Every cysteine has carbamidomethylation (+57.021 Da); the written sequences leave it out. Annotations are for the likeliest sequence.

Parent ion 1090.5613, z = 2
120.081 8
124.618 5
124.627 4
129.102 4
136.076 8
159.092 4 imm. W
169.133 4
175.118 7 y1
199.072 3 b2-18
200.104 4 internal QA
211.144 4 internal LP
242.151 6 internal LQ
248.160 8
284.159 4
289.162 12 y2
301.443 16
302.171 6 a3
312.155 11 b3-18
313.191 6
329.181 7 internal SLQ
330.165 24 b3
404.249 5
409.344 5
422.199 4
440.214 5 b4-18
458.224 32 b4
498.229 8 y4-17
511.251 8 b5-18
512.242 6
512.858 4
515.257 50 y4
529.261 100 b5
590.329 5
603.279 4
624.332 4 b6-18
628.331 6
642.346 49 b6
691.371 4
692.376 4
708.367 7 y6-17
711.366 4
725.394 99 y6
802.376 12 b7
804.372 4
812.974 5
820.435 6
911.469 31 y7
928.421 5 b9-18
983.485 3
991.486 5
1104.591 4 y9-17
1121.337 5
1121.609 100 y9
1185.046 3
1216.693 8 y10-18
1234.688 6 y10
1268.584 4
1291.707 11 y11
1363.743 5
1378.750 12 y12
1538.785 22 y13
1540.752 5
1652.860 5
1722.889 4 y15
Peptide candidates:
1. [+42.0106]-SSLQALCSGLPLWPLPENR	99%
Modified residues: acetylation on the N-terminus; Formula: C97H154N26O29S; Theoretical neutral mass: 2179.1096 Da; Precursor mass error: -0.7 ppm; Explained intensity: 80%; Bond coverage: 13 of 18; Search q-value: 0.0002; Neutral mass: 2179.108 Da; Order taken from the database: S1-L3, P11-L12, P14-L15, P16-E17

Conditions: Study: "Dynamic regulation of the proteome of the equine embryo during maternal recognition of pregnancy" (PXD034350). The sample is from Equus caballus. Sample conditions: material: embryo (conceptus). The protease used was trypsin. The spectra come from Q Exactive HF, and fragmentation was by HCD.